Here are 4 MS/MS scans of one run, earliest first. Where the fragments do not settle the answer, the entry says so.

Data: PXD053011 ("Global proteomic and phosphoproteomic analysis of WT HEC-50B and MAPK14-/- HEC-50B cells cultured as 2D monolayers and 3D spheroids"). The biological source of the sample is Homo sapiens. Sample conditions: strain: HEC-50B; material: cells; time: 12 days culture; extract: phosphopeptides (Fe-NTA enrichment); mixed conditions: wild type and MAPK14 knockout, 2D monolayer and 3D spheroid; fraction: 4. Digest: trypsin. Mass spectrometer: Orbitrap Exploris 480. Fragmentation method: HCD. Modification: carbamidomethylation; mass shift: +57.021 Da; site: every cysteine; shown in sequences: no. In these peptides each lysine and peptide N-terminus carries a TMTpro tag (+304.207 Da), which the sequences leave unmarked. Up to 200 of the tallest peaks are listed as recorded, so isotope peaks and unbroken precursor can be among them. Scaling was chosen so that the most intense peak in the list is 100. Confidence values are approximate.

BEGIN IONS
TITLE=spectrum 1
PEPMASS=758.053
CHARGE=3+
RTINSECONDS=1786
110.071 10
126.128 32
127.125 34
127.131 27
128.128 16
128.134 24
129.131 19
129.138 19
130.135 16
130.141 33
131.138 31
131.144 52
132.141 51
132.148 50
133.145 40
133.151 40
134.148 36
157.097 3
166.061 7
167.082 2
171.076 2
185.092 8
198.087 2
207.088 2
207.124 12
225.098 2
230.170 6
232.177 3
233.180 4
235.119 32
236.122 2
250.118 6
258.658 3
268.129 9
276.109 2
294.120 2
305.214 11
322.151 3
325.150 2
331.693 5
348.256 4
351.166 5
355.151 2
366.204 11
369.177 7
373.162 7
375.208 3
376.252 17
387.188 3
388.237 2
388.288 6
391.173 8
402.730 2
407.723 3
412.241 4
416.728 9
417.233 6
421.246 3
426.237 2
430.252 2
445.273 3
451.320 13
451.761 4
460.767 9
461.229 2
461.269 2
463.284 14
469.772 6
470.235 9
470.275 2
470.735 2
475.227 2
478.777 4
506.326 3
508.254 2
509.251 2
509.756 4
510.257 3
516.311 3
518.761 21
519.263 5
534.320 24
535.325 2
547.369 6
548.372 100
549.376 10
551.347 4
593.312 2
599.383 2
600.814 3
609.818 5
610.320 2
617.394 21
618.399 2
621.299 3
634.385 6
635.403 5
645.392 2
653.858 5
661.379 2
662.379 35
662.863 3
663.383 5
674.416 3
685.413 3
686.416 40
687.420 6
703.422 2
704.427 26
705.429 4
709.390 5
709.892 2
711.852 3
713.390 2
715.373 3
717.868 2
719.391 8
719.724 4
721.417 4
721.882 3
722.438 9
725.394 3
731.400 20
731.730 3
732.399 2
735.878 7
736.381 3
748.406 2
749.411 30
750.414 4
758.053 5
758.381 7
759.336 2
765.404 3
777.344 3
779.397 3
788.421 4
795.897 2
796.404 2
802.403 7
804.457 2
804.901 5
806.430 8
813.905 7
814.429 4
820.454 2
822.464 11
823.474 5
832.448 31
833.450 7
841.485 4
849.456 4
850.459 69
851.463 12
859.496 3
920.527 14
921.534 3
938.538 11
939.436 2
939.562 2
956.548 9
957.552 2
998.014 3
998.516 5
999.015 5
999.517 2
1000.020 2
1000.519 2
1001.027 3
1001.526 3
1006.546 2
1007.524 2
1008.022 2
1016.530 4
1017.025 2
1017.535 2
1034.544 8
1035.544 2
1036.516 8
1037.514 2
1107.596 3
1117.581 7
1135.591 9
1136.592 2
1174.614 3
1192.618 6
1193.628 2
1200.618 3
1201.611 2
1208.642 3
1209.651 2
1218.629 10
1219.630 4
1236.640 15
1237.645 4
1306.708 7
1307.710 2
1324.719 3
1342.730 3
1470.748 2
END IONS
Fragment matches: 548.372: y2, 850.459: b6, 131.144: tag reporter, 132.141: tag reporter, 132.148: tag reporter, 133.145: tag reporter, 133.151: tag reporter, 134.148: tag reporter, 662.379: b4, 127.125: tag reporter, 130.141: tag reporter, 235.119: int PH, 126.128: tag reporter, 832.448: b6-H2O, 131.138: tag reporter, 749.411: b5, 127.131: tag reporter, 704.427: y4-H3PO4, 128.134: tag reporter, 534.320: b3, 518.761: y6++, 617.394: y3-H3PO4, 731.400: b5-H2O, 129.131: tag reporter, 129.138: tag reporter, 376.252: b1, 128.128: tag reporter, 130.135: tag reporter, 1236.640: b10, 463.284: b2, 451.320: y1, 851.463: b6 isotope, 207.124: int PH-CO, 822.464: a6, 938.538: y6-H3PO4, 305.214: whole tag, 549.376: y2 isotope, 110.071: immonium H, 1218.629: b10-H2O, 470.235: y5++, 1135.591: b9, 185.092: int PS, 1036.516: y6, 1034.544: b8, 802.403: y4, 758.381: precursor+++ isotope, 1117.581: b9-H2O, 833.450: b6-H2O isotope, 735.878: b12++, 813.905: b14-H3PO4++, 634.385: a4, 469.772: y6-H3PO4++, 519.263: y6++ isotope, 663.383: b4 isotope, 758.053: precursor+++, 823.474: a6 isotope, 705.429: y4-H3PO4 isotope, 721.417: a5, 1016.530: b8-H2O, 1237.645: b10 isotope, 509.756: y6-H2O++, 841.485: y5-H3PO4, 750.414: b5 isotope, 348.256: a1, 1219.630: b10-H2O isotope, 1208.642: a10, 506.326: a3, 421.246: y5-H3PO4++, 725.394: precursor-H3PO4+++, 715.373: y3, 621.299: int PSTTPH, 322.151: int PHS, 736.381: b12++ isotope, 516.311: b3-H2O, 157.097: int PS-CO, 445.273: b2-H2O, 662.863: y10-H3PO4++, 1107.596: a9, 387.188: int TPST, 1324.719: y10-H3PO4, 510.257: y6-H2O++ isotope, 711.852: y10++, 779.397: b13++, 713.390: y11-H3PO4++, 1136.592: b9 isotope, 225.098: int HS, 167.082: int PS-H2O, 732.399: b5-H2O isotope, 1035.544: b8 isotope, 1209.651: a10 isotope, 618.399: y3-H3PO4 isotope, 236.122: int PH isotope, 207.088: int HS-H2O, 535.325: b3 isotope, 1037.514: y6 isotope, 461.229: y5-H2O++, 470.735: y5++ isotope, 1017.535: b8-H2O isotope, 470.275: y6-H3PO4++ isotope, 1470.748: b12, 1006.546: a8
Putative IDs:
* ASAQSTPSTTPHSS[+79.9663]PK 0.90
* ASAQSTPSTTPHS[+79.9663]SPK 0.05
Positional isomers that this scan does not fully resolve.

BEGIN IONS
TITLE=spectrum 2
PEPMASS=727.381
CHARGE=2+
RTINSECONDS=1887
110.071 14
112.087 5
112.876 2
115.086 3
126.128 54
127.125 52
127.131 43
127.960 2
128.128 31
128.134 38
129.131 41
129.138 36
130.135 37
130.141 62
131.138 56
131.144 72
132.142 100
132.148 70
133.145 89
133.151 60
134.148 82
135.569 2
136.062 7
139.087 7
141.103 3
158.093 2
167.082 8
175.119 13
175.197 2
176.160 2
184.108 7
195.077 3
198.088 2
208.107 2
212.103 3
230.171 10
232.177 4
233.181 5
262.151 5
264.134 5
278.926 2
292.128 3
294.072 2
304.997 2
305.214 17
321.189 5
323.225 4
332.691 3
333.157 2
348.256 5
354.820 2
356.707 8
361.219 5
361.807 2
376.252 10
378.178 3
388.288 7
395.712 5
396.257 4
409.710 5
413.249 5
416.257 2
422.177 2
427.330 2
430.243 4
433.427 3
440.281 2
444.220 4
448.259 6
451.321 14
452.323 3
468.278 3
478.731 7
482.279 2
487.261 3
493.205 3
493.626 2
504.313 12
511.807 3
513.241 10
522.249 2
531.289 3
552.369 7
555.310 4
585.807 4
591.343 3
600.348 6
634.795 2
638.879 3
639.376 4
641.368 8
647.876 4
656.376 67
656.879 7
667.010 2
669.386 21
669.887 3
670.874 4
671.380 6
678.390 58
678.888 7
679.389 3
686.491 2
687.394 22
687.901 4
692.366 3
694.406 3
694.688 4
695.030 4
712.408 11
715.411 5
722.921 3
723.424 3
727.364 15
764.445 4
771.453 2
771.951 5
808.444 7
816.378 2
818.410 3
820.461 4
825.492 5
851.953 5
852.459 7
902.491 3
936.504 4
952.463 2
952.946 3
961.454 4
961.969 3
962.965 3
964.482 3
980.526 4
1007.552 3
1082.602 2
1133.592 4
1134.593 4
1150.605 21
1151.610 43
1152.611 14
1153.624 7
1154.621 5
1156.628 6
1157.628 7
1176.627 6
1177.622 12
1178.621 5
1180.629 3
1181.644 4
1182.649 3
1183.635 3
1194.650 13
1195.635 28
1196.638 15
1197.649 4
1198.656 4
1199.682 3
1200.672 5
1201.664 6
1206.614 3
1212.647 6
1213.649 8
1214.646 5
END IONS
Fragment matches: 132.142: tag reporter, 133.145: tag reporter, 134.148: tag reporter, 131.144: tag reporter, 132.148: tag reporter, 130.141: tag reporter, 133.151: tag reporter, 678.390: precursor-H3PO4++, 131.138: tag reporter, 126.128: tag reporter, 127.125: tag reporter, 127.131: tag reporter, 129.131: tag reporter, 128.134: tag reporter, 130.135: tag reporter, 129.138: tag reporter, 128.128: tag reporter, 305.214: whole tag, 110.071: immonium H, 175.119: y1, 504.313: b2, 712.408: b4, 376.252: b1, 641.368: b3, 678.888: precursor-H3PO4++ isotope, 112.087: immonium R-NH3, 413.249: b5++, 825.492: b5, 715.411: y7-H3PO4, 361.219: y3, 262.151: y2, 348.256: a1, 980.526: y9-H3PO4, 430.243: y4-H3PO4, 679.389: precursor-H3PO4++ 2nd isotope, 531.289: y5-H3PO4, 158.093: y1-NH3
Putative IDs:
* AQHALTS[+79.9663]VSR 0.75
* AQHALT[+79.9663]SVSR 0.20
Positional isomers that this scan does not fully resolve.

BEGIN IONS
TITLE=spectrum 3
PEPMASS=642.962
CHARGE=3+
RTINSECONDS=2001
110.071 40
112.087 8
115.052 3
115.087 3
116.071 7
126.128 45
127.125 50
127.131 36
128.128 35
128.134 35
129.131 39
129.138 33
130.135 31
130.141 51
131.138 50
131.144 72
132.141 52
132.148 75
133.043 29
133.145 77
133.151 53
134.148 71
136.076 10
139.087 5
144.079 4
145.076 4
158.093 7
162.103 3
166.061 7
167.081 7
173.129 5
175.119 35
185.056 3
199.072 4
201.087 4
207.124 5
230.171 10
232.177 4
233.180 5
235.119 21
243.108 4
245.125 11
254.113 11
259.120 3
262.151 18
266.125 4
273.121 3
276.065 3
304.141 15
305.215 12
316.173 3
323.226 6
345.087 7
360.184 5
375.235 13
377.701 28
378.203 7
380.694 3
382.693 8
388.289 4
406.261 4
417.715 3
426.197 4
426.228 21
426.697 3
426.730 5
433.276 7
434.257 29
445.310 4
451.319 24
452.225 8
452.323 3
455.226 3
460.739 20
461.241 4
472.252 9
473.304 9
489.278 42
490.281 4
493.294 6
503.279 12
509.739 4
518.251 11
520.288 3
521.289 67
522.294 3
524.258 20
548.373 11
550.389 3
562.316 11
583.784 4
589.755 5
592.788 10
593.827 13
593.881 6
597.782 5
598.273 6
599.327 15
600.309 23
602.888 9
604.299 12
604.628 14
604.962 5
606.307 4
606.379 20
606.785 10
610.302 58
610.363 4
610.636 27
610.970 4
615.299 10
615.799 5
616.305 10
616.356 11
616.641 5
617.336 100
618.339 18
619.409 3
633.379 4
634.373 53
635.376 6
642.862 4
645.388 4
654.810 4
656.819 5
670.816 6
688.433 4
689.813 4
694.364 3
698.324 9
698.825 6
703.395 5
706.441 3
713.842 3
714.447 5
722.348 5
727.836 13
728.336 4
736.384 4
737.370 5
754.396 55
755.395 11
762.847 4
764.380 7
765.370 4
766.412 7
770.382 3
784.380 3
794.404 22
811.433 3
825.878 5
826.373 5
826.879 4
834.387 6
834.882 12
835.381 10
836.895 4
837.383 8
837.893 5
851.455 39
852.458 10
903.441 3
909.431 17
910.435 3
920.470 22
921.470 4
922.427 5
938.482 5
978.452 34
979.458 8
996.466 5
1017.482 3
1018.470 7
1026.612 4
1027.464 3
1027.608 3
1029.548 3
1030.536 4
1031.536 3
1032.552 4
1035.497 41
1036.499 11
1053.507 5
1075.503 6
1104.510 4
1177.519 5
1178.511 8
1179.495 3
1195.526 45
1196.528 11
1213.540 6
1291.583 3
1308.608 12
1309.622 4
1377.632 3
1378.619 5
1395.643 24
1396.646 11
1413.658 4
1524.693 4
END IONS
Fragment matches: 617.336: y5, 133.145: tag reporter, 132.148: tag reporter, 131.144: tag reporter, 134.148: tag reporter, 521.289: b2, 610.302: precursor-H3PO4+++, 754.396: y6, 133.151: tag reporter, 634.373: b3, 132.141: tag reporter, 130.141: tag reporter, 131.138: tag reporter, 127.125: tag reporter, 126.128: tag reporter, 1195.526: y10-H3PO4, 489.278: y4, 1035.497: y9-H3PO4, 110.071: immonium H, 851.455: y7, 129.131: tag reporter, 127.131: tag reporter, 128.128: tag reporter, 175.119: y1, 128.134: tag reporter, 978.452: b6-H3PO4, 129.138: tag reporter, 130.135: tag reporter, 133.043: immonium C(cam), 434.257: b1, 377.701: y6++, 610.636: precursor-H3PO4+++ isotope, 1395.643: y12-H3PO4, 600.309: y5-NH3, 920.470: y8-H3PO4, 794.404: b4, 235.119: int PH, 426.228: y7++, 460.739: y8-H3PO4++, 606.379: a3, 262.151: y2, 618.339: y5 isotope, 909.431: b5, 599.327: y5-H2O, 375.235: y3, 727.836: b10-H3PO4++, 1308.608: y11-H3PO4, 305.215: whole tag, 503.279: b2-H2O, 1036.499: y9-H3PO4 isotope, 1196.528: y10-H3PO4 isotope, 1396.646: y12-H3PO4 isotope, 755.395: y6 isotope, 245.125: y2-NH3, 518.251: y9-H3PO4++, 606.785: b8-H3PO4++, 852.458: y7 isotope, 698.324: y12-H3PO4++, 472.252: y4-NH3, 979.458: b6-H3PO4 isotope, 112.087: immonium R-NH3, 766.412: a4, 158.093: y1-NH3, 378.203: y6++ isotope, 1075.503: b7-H3PO4, 493.294: a2, 698.825: y12-H3PO4++ isotope, 598.273: y10-H3PO4++, 635.376: b3 isotope, 670.816: b9-H3PO4++, 207.124: int PH-CO, 737.370: y6-NH3, 426.730: y7++ isotope, 921.470: y8-H3PO4 isotope, 406.261: a1, 728.336: b10-H3PO4++ isotope, 610.970: precursor-H3PO4+++ 2nd isotope, 1309.622: y11-H3PO4 isotope, 736.384: y6-H2O, 654.810: y11-H3PO4++, 461.241: y8-H3PO4++ isotope, 266.125: int HQ, 490.281: y4 isotope, 243.108: int QN, 522.294: b2 isotope, 417.715: y7-NH3++, 276.065: int CD, 910.435: b5 isotope, 784.380: b11-H3PO4++
Putative IDs:
* ESLCDS[+79.9663]PHQNLSR 0.99

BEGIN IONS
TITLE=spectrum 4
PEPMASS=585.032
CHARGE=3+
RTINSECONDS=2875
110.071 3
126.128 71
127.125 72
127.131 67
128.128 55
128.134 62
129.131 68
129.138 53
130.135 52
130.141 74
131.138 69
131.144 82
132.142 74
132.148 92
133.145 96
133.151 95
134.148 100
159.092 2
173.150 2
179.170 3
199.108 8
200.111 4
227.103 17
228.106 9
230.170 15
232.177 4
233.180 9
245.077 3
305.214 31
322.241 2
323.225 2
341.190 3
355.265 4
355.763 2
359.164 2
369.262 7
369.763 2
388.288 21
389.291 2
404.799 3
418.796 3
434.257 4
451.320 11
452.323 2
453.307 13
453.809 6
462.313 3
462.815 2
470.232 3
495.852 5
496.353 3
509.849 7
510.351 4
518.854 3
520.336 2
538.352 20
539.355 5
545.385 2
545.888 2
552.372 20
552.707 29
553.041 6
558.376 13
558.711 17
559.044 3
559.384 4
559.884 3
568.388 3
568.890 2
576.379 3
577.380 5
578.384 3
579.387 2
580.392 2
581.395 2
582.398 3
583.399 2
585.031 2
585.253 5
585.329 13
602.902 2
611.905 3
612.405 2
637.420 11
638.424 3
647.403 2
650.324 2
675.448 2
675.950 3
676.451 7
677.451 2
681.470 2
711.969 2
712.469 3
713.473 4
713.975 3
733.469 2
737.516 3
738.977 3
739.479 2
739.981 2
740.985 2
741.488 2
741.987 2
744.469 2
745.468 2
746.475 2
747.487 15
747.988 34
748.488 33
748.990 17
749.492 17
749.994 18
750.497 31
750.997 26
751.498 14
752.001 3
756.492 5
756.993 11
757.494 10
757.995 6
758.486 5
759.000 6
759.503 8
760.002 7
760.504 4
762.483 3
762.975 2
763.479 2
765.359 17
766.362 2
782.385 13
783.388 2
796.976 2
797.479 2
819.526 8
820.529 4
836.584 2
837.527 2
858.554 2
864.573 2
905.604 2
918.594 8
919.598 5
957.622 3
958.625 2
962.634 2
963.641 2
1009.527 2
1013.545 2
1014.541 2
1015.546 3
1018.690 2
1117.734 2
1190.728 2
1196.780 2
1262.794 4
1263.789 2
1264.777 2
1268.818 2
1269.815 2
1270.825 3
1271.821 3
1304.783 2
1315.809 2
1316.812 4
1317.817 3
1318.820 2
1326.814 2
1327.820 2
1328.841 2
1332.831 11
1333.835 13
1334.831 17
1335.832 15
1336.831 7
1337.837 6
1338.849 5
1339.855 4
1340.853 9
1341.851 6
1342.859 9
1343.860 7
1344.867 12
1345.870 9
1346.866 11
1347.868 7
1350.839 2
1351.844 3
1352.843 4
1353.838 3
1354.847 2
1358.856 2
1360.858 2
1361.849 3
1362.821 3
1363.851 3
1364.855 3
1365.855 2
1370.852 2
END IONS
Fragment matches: 134.148: tag reporter, 133.145: tag reporter, 133.151: tag reporter, 132.148: tag reporter, 131.144: tag reporter, 130.141: tag reporter, 132.142: tag reporter, 127.125: tag reporter, 126.128: tag reporter, 131.138: tag reporter, 129.131: tag reporter, 127.131: tag reporter, 128.134: tag reporter, 128.128: tag reporter, 129.138: tag reporter, 130.135: tag reporter, 305.214: whole tag, 552.707: precursor-H3PO4+++ isotope, 552.372: precursor-H3PO4+++, 538.352: y2, 453.307: b3-H3PO4++, 637.420: y3, 451.320: y1, 918.594: y6-H3PO4, 819.526: y5-H3PO4, 369.262: b1++, 509.849: b4-H3PO4++, 553.041: precursor-H3PO4+++ 2nd isotope, 453.809: b3-H3PO4++ isotope, 919.598: y6-H3PO4 isotope, 539.355: y2 isotope, 510.351: b4-H3PO4++ isotope, 820.529: y5-H3PO4 isotope, 418.796: b2++, 638.424: y3 isotope, 737.516: b1, 836.584: b2, 602.902: b6-H3PO4++, 452.323: y1 isotope, 1018.690: b4-H3PO4, 905.604: b3-H3PO4, 369.763: b1++ isotope, 585.031: precursor+++, 520.336: y2-H2O
Putative IDs:
* KVS[+79.9663]IVSK 0.70